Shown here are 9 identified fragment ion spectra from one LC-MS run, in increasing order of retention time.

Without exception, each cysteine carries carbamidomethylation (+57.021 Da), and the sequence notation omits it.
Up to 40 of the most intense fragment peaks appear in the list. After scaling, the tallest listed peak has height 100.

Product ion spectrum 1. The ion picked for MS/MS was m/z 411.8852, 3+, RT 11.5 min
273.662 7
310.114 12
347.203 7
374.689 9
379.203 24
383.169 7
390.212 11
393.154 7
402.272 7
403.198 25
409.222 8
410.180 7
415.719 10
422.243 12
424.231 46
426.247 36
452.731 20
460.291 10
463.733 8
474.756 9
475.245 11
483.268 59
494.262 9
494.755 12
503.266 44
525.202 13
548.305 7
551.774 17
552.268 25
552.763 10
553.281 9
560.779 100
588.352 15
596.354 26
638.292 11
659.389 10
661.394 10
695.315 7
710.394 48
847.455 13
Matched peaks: 426.247 = y4+; 483.268 = y5+ +G; 596.354 = y6+ +L; 710.394 = y7+ +N; 847.455 = y8+ +H; 424.231 = y8++; 474.756 = y9++ +T; 503.266 = y10++ +G; 560.779 = y11++ +D; 638.292 = b6+; 409.222 = y4-NH3+; 415.719 = y8-NH3++; 494.262 = y10-H2O++; 494.755 = y10-NH3++; 551.774 = y11-H2O++; 552.268 = y11-NH3++; 410.180 = int GTHN
Match: IDGTHNLGPGPR 90%
Elemental formula: C52H84N18O17 | Share of listed intensity explained: 65% | From protein: succinate dehydrogenase (sdhB, Q1D6J0) | Neutral mass: 1232.634 Da

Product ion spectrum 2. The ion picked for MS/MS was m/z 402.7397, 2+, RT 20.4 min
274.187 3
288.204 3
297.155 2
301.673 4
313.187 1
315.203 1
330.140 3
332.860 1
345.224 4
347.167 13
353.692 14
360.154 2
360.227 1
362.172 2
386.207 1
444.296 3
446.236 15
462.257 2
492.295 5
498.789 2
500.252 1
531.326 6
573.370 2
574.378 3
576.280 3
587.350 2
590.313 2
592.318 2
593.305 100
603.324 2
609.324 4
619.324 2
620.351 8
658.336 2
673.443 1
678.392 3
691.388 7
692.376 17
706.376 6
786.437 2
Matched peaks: 288.204 = y2+ +LR; 345.224 = y3+ +G; 492.295 = y4+ +F; 620.351 = y5+ +Q; 691.388 = y6+ +A; 313.187 = b3+ +LAQ; 603.324 = y5-NH3+; 500.252 = b5-NH3+
Match: LAQFGLR 90%
Elemental formula: C37H61N11O9 | Share of listed intensity explained: 12% | From protein: Uncharacterized protein (MXAN_5324, Q1D1J9) | Neutral mass: 803.465 Da

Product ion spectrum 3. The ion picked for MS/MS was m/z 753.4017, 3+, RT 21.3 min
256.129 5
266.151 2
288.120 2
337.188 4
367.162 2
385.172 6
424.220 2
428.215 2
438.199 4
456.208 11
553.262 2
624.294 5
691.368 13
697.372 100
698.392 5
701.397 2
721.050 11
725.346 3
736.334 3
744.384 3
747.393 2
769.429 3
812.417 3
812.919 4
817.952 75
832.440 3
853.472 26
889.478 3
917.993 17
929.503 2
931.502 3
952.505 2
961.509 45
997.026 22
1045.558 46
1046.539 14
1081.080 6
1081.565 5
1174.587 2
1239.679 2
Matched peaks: 929.503 = y9+; 1239.679 = y13+; 698.392 = y14++ +R; 769.429 = y16++ +AA; 817.952 = y17++ +P; 853.472 = y18++ +A; 917.993 = y19++ +E; 961.509 = y20++ +S; 997.026 = y21++ +A; 1045.558 = y22++ +P; 697.372 = y22+++; 1081.080 = y23++ +A; 721.050 = y23+++; 266.151 = b3+ +PAP; 337.188 = b4+ +A; 424.220 = b5+ +S; 553.262 = b6+ +E; 624.294 = b7+ +A; 952.505 = y20-H2O++; 747.393 = prec-H2O+++; 256.129 = int PAS; 288.120 = int ASE; 385.172 = int PASE; 456.208 = int PASEA
Match: PAPASEAPAARPAAASGSPAELLR 90%
Elemental formula: C97H160N30O32 | Share of listed intensity explained: 86% | From protein: General secretion pathway protein E, N-terminal domain protein (MXAN_4667, Q1D3E0) | Neutral mass: 2257.183 Da

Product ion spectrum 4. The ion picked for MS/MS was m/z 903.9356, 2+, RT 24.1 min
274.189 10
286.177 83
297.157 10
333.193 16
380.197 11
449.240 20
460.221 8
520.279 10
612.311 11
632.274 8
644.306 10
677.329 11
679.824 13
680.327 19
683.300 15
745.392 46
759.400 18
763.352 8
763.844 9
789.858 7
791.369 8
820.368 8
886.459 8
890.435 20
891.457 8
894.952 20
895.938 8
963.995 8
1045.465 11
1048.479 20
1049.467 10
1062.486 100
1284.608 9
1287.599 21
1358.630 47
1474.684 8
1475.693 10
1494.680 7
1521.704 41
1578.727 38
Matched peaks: 286.177 = y3+ +GPL; 449.240 = y4+ +Y; 520.279 = y5+ +A; 745.392 = y8+ +PGA; 380.197 = b3+ +LEH; 677.329 = b6+ +PAE; 791.369 = b7+ +N; 890.435 = b8+ +V; 1062.486 = b10+ +GD; 1287.599 = b13+ +PGA; 644.306 = b13++; 1358.630 = b14+ +A; 679.824 = b14++; 1521.704 = b15+ +Y; 1578.727 = b16+ +G; 789.858 = b16++; 1045.465 = b10-NH3+; 297.157 = int PGAA; 460.221 = int PGAAY; 680.327 = b14++ isotope
Match: LEHPAENVGDPGAAYGPL 99%
Elemental formula: C80H119N21O27 | Share of listed intensity explained: 71% | From protein: Beta-ketoacyl synthase N-terminal domain-containing protein (MXAN_2097, Q1DAJ8) | Neutral mass: 1805.857 Da

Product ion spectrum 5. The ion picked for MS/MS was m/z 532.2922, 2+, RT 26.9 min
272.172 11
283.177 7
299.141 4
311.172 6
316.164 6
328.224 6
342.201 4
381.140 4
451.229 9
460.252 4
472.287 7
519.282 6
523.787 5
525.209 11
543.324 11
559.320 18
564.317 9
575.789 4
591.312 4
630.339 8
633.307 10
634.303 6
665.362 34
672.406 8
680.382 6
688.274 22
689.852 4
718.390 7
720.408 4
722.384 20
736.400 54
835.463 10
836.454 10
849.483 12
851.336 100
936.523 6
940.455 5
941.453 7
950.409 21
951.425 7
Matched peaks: 272.172 = y2+ +RP; 472.287 = y4+ +SL; 559.320 = y5+ +S; 722.384 = y6+ +Y; 835.463 = y7+ +L; 342.201 = b3+ +LDL
Match: LDLYSSLRP 99%
Elemental formula: C48H78N12O15 | Share of listed intensity explained: 14% | From protein: Isocitrate dehydrogenase, NAD-dependent (MXAN_6337, Q1CYR1) | Neutral mass: 1062.570 Da

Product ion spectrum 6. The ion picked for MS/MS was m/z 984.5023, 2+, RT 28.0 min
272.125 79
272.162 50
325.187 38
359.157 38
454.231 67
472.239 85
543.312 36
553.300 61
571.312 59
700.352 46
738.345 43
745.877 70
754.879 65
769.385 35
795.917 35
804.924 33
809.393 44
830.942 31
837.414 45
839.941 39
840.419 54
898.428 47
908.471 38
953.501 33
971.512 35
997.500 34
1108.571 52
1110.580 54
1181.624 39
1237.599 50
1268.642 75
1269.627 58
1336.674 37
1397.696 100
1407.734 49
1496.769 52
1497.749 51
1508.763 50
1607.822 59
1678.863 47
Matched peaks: 898.428 = y9+; 997.500 = y10+ +V; 1110.580 = y11+ +L; 1181.624 = y12+ +A; 1268.642 = y13+ +S; 1397.696 = y14+ +E; 1496.769 = y15+ +V; 272.162 = b3+ +LGT; 472.239 = b5+ +AE; 571.312 = b6+ +V; 700.352 = b7+ +E; 971.512 = b10+ +SAL; 1407.734 = b14+; 1508.763 = b15+ +T; 754.879 = b15++; 1607.822 = b16+ +V; 1678.863 = b17+ +A; 839.941 = b17++; 272.125 = y3-H2O+; 809.393 = y8-H2O+; 325.187 = b4-H2O+; 454.231 = b5-H2O+; 553.300 = b6-H2O+; 769.385 = b8-H2O+; 840.419 = b9-H2O+; 953.501 = b10-H2O+; 745.877 = b15-H2O++; 830.942 = b17-H2O++; 543.312 = a6+; 359.157 = int GTAE
Match: LGTAEVESALVAHETVAEAA 99%
Elemental formula: C84H138N22O32 | Share of listed intensity explained: 78% | From protein: Acetyl-coenzyme A synthetase (acsA, Q1D984) | Neutral mass: 1966.990 Da

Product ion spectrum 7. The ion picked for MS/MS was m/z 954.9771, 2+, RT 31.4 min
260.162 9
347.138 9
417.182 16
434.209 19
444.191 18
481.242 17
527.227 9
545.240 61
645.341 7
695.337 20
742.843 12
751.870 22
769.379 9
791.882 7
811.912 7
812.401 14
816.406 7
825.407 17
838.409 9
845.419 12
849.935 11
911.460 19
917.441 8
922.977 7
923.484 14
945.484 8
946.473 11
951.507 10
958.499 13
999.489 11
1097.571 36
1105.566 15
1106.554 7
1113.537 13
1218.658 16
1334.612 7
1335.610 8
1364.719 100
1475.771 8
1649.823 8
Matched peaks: 260.162 = y2+ +IQ; 1097.571 = y9+; 1364.719 = y12+ +PGL; 417.182 = b4+; 545.240 = b5+ +Q; 812.401 = b8+ +PGL; 695.337 = b13++; 751.870 = b14++ +L; 1649.823 = b15+ +F; 825.407 = b15++; 1475.771 = y13-NH3+; 481.242 = b5-CH4SO+; 527.227 = b5-H2O+; 816.406 = b15-H2O++; 946.473 = prec-NH3++; 347.138 = int M[+15.9949]AQ; 444.191 = int PM[+15.9949]AQ
Match: TPM[+15.9949]AQPGLPVEHDLFIQ 85%
Elemental formula: C86H133N21O26S | Share of listed intensity explained: 60% | From protein: Myo-inositol-1-phosphate synthase (MXAN_0452, Q1DF51) | Neutral mass: 1907.940 Da

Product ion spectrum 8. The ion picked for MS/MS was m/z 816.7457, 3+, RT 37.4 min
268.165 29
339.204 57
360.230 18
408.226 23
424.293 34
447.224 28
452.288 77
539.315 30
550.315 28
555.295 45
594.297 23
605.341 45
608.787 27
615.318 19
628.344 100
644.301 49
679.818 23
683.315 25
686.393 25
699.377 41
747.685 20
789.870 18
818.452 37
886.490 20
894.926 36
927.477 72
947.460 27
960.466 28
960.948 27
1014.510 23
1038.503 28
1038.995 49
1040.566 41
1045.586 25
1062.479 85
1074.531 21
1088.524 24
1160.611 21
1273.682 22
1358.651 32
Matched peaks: 947.460 = b9+; 1062.479 = b10+ +D; 608.787 = b12++ +PG; 644.301 = b13++ +A; 1358.651 = b14+ +A; 679.818 = b14++; 789.870 = b16++ +YG; 894.926 = b18++ +PL; 960.466 = b19++ +M; 1038.503 = b21++ +VG; 268.165 = int GPL
Match: LEHPAENVGDPGAAYGPLMVGVAAL 90%
Elemental formula: C109H170N28O34S | Share of listed intensity explained: 27% | From protein: Beta-ketoacyl synthase N-terminal domain-containing protein (MXAN_2097, Q1DAJ8) | Neutral mass: 2447.215 Da

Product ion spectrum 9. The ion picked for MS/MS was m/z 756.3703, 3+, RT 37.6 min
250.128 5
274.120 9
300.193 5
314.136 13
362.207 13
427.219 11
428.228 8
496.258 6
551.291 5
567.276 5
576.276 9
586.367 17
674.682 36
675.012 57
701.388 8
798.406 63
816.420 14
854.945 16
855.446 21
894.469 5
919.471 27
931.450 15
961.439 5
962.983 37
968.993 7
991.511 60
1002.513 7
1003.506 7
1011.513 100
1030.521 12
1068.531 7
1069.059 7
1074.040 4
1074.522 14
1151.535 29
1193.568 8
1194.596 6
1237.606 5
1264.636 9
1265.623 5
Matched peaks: 586.367 = y5+; 701.388 = y6+ +D; 816.420 = y7+ +D; 931.450 = y8+ +D; 1030.521 = y9+ +V; 1193.568 = y10+ +Y; 919.471 = y16++; 962.983 = y17++ +S; 1011.513 = y18++ +P; 1068.531 = y19++ +N; 961.439 = b9+; 1074.522 = b10+ +L; 1237.606 = b11+ +Y; 798.406 = y7-H2O+; 1002.513 = y18-H2O++
Match: MNPSELPAVLYVDDDALNLR, carrying a sodium ion in place of a proton (+21.982 Da) at an undetermined site 90%
From protein: histidine kinase (asgA, Q1D8Y4) | Neutral mass: 2266.089 Da

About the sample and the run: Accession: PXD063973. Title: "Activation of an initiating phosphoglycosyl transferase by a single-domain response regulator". The sample was obtained from Myxococcus xanthus DK 1622. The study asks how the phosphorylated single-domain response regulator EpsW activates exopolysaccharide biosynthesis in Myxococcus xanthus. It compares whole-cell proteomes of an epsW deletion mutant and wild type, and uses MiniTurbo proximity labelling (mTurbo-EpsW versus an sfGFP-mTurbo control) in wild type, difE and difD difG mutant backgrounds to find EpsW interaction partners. Peptides were generated by digestion with trypsin. Mass spectrometer Orbitrap Exploris 480, fragmentation HCD.